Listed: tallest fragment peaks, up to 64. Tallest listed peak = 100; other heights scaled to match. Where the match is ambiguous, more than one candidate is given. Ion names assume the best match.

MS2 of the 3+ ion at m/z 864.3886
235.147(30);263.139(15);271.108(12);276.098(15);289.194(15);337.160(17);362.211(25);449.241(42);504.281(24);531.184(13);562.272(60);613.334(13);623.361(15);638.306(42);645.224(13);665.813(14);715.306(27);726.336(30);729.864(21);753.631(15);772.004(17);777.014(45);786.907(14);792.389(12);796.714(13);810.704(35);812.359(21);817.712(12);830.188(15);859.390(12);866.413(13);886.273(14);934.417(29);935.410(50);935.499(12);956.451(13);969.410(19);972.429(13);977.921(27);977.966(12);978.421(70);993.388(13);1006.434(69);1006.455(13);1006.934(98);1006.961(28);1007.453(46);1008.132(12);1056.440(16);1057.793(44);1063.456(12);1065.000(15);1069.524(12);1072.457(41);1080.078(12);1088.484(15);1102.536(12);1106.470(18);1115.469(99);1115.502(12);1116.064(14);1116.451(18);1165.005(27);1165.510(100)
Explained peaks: 623.36 is y5 | 934.42 is y16^2 | 977.92 is y17^2 | 1006.43 is y18^2 | 1115.47 is y20^2 | 1165.01 is y21^2 | 263.14 is b2 | 362.21 is b3 | 449.24 is b4 | 969.41 is b9 | 1063.46 is y19-17^2 | 1106.47 is y20-18^2 | 562.27 is b5-18 | 235.15 is a2 | 1006.93 is y18^2 13C
Candidates, best first:
1. YVVSMGSC[+71.0371]AN[+0.9840]GGGYYHYSYSVVR (very low)

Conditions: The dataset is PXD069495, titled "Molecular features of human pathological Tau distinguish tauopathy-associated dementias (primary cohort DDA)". Material from Homo sapiens was analysed. Sample details: material: cerebral cortex; clinical group: chronic traumatic encephalopathy; extract: sarkosyl-insoluble fraction. Digestion enzyme: trypsin. Recorded on timsTOF Pro.